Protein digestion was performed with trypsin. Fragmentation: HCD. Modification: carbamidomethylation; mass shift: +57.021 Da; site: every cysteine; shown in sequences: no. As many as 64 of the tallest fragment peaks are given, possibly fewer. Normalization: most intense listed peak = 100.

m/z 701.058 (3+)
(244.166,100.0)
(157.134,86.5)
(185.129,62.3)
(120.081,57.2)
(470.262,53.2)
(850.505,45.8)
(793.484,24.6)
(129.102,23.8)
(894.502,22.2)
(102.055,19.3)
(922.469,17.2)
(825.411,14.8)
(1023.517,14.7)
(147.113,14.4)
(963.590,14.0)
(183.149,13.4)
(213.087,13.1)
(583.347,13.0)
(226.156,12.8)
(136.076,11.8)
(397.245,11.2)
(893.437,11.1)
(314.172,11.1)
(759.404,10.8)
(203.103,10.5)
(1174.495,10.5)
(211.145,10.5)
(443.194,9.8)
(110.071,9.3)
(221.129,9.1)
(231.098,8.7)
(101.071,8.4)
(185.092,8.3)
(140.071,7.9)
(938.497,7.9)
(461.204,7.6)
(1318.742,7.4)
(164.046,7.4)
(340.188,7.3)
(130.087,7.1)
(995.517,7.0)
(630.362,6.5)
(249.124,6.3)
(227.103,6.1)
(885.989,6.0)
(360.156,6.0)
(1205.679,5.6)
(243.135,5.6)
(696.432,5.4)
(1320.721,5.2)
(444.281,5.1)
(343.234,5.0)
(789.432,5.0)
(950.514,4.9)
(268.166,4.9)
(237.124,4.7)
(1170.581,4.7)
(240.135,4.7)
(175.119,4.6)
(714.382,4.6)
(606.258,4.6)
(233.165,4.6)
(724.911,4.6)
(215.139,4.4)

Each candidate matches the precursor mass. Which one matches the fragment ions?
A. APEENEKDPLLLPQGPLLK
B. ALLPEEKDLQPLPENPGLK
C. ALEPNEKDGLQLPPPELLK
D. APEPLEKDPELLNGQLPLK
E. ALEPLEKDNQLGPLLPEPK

E, ALEPLEKDNQLGPLLPEPK. Looking at matched b and y ions, we get 1 for A, 6 for B, 7 for C, 1 for D and 15 for E.

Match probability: 99%
Peak assignments: 147.113 (y1), 244.166 (y2), 470.262 (y4), 583.347 (y5), 696.432 (y6), 793.484 (y7), 397.245 (y7^2), 850.505 (y8), 963.590 (y9), 1320.721 (y12), 724.911 (y13^2), 789.432 (y14^2), 894.502 (y16^2), 185.129 (b2), 314.172 (b3), 129.102 (y1-18), 130.087 (y1-17), 226.156 (y2-18), 885.989 (y16-17^2), 950.514 (y17-17^2), 157.134 (a2), 183.149 (internal PL-28), 211.145 (internal PL), 215.139 (internal LE-28), 227.103 (internal EP), 243.135 (internal LE), 268.166 (internal LGP), 340.188 (internal LEP), 101.071 (immonium Q), 102.055 (immonium E)
Apparently also in the isolation window: ETFTYEWTVPK (2+), giving 231.098 (b2), 343.234 (y3), 444.281 (y4), 630.362 (y5), 759.404 (y6), 922.469 (y7), 1023.517 (y8), 1170.581 (y9)